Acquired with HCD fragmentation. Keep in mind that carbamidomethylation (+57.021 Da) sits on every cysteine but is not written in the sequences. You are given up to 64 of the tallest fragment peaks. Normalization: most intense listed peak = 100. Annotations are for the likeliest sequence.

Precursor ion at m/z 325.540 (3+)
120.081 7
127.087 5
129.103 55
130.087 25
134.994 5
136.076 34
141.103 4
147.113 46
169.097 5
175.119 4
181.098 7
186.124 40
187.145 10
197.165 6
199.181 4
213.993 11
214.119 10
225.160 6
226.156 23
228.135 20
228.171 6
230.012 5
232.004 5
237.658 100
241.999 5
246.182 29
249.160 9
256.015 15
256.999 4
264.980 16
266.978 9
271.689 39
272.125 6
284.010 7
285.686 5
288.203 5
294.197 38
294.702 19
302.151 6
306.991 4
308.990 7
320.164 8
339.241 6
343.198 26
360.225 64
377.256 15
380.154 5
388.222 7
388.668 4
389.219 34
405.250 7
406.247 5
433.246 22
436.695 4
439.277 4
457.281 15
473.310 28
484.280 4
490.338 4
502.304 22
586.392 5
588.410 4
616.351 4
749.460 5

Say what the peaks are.
mz,ion
129.103,y1-H2O
130.087,y1-NH3
136.076,immonium Y
147.113,y1
226.156,b2
228.171,y2-H2O
246.182,y2
343.198,y3-NH3
360.225,y3
389.219,b3
405.250,int KYI
439.277,y7++
473.310,y4
502.304,b4
586.392,y5
749.460,y6

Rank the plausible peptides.
PKYIINVK
Posterior probability: 0.99

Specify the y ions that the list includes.
y1, y2, y3, y4, y5, y6 and y7.

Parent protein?
26S proteasome regulatory subunit 7 (PSMC2, P35998), residues 109 to 116.

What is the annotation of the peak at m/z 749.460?
m/z 749.460 is assigned as y6, that is, the last 6 residues (YIINVK), charge 1+.

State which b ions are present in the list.
b2, b3 and b4.